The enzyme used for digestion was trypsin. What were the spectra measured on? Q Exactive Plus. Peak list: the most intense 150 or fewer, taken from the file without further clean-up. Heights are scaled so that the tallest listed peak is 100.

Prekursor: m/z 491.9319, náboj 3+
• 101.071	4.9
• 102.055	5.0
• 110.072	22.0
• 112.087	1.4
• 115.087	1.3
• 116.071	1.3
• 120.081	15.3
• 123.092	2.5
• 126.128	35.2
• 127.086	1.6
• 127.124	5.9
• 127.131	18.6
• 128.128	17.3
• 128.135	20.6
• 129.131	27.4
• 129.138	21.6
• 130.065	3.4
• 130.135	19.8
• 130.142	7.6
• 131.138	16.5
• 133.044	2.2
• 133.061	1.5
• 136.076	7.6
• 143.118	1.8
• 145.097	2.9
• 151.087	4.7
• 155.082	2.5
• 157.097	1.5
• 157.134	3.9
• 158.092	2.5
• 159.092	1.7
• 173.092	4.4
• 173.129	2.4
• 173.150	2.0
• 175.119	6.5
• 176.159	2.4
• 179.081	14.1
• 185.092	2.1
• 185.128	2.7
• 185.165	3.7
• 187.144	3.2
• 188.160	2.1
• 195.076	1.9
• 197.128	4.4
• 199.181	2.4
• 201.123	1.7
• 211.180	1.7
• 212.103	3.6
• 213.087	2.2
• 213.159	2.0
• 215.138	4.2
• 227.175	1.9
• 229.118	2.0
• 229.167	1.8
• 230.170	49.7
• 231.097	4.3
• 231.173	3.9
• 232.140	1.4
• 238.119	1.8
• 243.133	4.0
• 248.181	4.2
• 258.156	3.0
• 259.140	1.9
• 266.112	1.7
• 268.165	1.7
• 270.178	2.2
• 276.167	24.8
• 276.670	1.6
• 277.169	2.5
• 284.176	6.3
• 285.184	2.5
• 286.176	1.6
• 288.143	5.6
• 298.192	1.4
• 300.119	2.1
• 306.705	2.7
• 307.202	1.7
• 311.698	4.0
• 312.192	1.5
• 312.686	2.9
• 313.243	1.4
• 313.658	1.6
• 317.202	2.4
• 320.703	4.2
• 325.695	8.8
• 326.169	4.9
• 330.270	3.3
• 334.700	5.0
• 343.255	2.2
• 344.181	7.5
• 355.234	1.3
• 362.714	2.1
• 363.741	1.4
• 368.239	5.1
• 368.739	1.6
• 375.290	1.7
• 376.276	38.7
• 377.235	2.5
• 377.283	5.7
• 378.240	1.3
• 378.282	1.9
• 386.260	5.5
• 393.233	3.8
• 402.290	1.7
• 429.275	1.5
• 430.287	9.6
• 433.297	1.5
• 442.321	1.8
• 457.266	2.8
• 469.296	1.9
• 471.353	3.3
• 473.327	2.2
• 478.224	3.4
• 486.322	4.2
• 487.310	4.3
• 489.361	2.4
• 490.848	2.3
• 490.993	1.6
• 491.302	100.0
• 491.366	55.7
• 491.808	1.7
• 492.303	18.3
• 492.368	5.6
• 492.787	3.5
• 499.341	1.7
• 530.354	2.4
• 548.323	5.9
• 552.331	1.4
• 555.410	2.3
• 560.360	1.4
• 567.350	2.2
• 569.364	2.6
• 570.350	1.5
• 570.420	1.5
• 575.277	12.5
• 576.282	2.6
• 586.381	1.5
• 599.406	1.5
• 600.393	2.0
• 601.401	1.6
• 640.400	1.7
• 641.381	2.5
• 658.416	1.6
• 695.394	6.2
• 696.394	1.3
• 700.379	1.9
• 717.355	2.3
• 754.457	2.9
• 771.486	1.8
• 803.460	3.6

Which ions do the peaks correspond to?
{"175.12": "y1", "276.17": "y2", "478.22": "y4", "575.28": "y5", "288.14": "y5^2+", "215.14": "b2", "344.18": "b3", "457.27": "b4", "570.35": "b5", "158.09": "y1-NH3", "258.16": "y2-H2O", "259.14": "y2-NH3", "197.13": "b2-H2O", "326.17": "b3-H2O", "187.14": "a2", "102.06": "imm E", "112.09": "imm R-NH3", "126.13": "reporter ion", "127.12": "reporter ion", "127.13": "reporter ion", "128.13": "reporter ion", "128.14": "reporter ion", "129.13": "reporter ion", "129.14": "reporter ion", "130.14": "reporter ion", "130.14": "reporter ion", "131.14": "reporter ion", "277.17": "y2 M+1", "576.28": "y5 M+1"}

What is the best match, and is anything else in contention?
ITELLESLPSDTR
Reliability: very high

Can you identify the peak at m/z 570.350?
At m/z 570.350: b5, corresponding to the first 5 residues (ITELL), charge 1+.

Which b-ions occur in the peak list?
b2, b3, b4 and b5.

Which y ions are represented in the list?
y1, y2, y4 and y5.